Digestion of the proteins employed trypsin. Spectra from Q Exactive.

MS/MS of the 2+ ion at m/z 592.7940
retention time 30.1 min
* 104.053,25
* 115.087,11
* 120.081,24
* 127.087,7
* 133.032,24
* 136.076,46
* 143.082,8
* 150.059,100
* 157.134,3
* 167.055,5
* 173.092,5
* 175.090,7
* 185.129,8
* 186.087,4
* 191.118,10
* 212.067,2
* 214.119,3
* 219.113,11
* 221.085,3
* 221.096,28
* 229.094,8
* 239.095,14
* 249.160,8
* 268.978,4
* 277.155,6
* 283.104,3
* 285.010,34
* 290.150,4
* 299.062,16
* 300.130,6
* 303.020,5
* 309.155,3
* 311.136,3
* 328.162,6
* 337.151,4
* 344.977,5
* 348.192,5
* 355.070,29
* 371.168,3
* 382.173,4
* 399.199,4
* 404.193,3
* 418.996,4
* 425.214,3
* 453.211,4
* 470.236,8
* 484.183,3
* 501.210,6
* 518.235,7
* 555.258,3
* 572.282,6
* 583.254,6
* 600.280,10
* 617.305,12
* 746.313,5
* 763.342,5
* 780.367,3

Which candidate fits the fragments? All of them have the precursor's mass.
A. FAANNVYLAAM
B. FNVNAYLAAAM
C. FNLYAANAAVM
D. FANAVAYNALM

A - FAANNVYLAAM. Matching the b and y ions to the spectrum gives 8 for A, 2 for B, 1 for C and 3 for D.

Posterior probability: 0.99
Interpreted peaks:
104.053	M immonium
115.087	int AA-CO
120.081	F immonium
136.076	Y immonium
143.082	int AA
150.059	y1
157.134	int LA-CO
185.129	int LA
186.087	int AN
191.118	a2
214.119	int NV
219.113	b2
221.096	y2
229.094	int NN
249.160	int YL-CO
277.155	int YL
290.150	b3
300.130	int ANN
328.162	int NNV
348.192	int YLA
371.168	int AANN
399.199	int ANNV
404.193	b4
501.210	b5-NH3
518.235	b5
600.280	b6-NH3
617.305	b6
763.342	b7-NH3
780.367	b7